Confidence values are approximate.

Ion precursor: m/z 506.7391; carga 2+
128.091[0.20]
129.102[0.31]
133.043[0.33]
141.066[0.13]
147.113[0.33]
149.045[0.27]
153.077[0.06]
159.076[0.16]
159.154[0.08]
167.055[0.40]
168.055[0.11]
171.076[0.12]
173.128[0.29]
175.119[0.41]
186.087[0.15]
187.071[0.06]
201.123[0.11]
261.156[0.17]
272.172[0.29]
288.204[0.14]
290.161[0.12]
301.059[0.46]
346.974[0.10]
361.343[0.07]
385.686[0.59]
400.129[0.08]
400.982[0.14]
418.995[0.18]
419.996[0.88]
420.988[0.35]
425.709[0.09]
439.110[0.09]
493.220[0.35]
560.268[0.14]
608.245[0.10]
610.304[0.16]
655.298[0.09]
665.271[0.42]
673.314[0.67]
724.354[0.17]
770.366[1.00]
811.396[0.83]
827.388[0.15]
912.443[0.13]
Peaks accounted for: 147.113 y1, 261.156 y3, 560.268 y6, 673.314 y7, 770.366 y8, 385.686 y8^2, 827.388 y9, 186.087 b3, 129.102 y1-18, 655.298 y7-18
Possible identities:
1. GGAGPP[+15.9949]GP[+15.9949]EGGK, 0.75
Measured neutral mass: 1011.464 Da

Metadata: Organism(s): Homo sapiens. Proteins were subjected to digestion with trypsin. Data acquired on Q Exactive.